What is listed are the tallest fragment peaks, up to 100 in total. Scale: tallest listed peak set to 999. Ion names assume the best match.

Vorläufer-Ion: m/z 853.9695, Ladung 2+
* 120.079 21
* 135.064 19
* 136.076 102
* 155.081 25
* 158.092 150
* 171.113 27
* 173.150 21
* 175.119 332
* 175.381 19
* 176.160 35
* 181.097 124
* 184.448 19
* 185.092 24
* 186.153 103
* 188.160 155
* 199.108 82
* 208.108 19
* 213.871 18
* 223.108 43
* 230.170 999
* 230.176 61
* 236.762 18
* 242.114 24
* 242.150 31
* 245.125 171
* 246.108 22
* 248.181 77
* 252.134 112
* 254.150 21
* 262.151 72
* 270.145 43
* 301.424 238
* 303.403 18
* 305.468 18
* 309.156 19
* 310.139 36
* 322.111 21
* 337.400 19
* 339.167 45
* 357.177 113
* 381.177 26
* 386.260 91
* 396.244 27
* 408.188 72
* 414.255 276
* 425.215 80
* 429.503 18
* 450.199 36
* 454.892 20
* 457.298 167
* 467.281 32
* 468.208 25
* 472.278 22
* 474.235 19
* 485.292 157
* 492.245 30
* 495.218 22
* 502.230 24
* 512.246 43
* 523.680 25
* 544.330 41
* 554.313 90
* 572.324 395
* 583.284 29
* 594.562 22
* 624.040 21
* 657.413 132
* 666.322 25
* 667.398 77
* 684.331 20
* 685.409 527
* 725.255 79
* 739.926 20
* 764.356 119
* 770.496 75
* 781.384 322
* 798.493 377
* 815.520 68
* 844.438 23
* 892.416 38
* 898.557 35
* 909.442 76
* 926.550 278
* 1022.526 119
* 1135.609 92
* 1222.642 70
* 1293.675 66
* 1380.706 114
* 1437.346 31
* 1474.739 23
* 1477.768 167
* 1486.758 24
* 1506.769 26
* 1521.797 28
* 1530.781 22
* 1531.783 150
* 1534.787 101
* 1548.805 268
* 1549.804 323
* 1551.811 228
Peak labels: 175.119 -> y1 +R | 262.151 -> y2 +S | 425.215 -> y3 +Y | 512.246 -> y4 +S | 583.284 -> y5 +A | 684.331 -> y6 +T | 781.384 -> y7 +P | 909.442 -> y8 +Q | 1022.526 -> y9 +L | 1135.609 -> y10 +L | 1222.642 -> y11 +S | 1293.675 -> y12 +A | 1380.706 -> y13 +S | 414.255 -> b2 +(tmt)-PS | 485.292 -> b3 +A | 572.324 -> b4 +S | 685.409 -> b5 +L | 798.493 -> b6 +L | 926.550 -> b7 +Q | 158.092 -> y1-NH3 | 245.125 -> y2-NH3 | 408.188 -> y3-NH3 | 495.218 -> y4-NH3 | 666.322 -> y6-H2O | 764.356 -> y7-NH3 | 892.416 -> y8-NH3 | 396.244 -> b2-H2O | 467.281 -> b3-H2O | 554.313 -> b4-H2O | 667.398 -> b5-H2O | 386.260 -> a2 | 457.298 -> a3 | 544.330 -> a4 | 657.413 -> a5 | 770.496 -> a6 | 898.557 -> a7 | 171.113 -> internal-PT-CO | 181.097 -> internal-PT-H2O | 199.108 -> internal-PT | 242.150 -> internal-LQ | 246.108 -> internal-SAS | 252.134 -> internal-PTA-H2O | 270.145 -> internal-PTA | 357.177 -> internal-PTAS | 136.076 -> immonium Y | 230.170 -> intact tag
Likeliest peptide: (tmt)-PSASLLQPTASYSR
How sure: 99%
Calculated monoisotopic mass: 1705.9202 Da | Precursor error: +2.5 ppm | Bonds covered: 13 of 13

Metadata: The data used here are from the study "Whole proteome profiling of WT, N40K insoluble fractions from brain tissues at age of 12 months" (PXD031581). Origin (species): Mus musculus. Recorded for this sample: run type: fraction series; material: hippocampus; time: 12 months of age; extract: RIPA-insoluble fraction (8 M urea, 2% SDS); tmt mix: wild type and N40K transgenic; fraction: 15. Proteins were proteolysed with trypsin. The fragmentation method was HCD, and the measurements were made on Q Exactive HF.